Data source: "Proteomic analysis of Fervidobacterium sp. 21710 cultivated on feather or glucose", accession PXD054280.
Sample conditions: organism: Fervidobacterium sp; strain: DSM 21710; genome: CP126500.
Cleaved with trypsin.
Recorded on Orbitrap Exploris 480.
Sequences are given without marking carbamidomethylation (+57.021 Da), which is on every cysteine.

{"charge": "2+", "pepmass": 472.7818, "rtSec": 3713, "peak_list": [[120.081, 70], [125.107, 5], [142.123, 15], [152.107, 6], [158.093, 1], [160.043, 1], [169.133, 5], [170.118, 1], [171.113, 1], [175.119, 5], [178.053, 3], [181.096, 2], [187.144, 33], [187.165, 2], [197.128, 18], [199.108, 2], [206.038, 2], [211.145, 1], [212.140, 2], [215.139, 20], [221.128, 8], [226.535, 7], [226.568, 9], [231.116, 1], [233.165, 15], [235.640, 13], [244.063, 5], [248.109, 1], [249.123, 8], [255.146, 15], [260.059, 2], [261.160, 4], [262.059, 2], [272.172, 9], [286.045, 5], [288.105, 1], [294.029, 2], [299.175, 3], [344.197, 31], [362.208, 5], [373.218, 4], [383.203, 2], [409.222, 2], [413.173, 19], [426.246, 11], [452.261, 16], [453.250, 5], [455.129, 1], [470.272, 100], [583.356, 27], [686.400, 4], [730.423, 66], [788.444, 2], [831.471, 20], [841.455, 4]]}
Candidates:
1. LTFLPTPR [confident]
Modified residues: none | Monoisotopic mass: 943.5491 Da | Share of listed intensity explained: 80% | Bond coverage: 7 of 7 | Precursor neutral mass: 943.549 Da
Annotation: 175.119 is y1 +R | 272.172 is y2 +P | 373.218 is y3 +T | 470.272 is y4 +P | 235.640 is y4^2 | 583.356 is y5 +L | 730.423 is y6 +F | 831.471 is y7 +T | 215.139 is b2 +LT | 362.208 is b3 +F | 158.093 is y1-NH3 | 255.146 is y2-NH3 | 452.261 is y4-H2O | 453.250 is y4-NH3 | 197.128 is b2-H2O | 344.197 is b3-H2O | 187.144 is a2 | 171.113 is internal PT-CO | 181.096 is internal PT-H2O | 199.108 is internal PT | 211.145 is internal LP | 221.128 is internal TF-CO | 233.165 is internal FL-CO | 249.123 is internal TF | 261.160 is internal FL | 120.081 is immonium F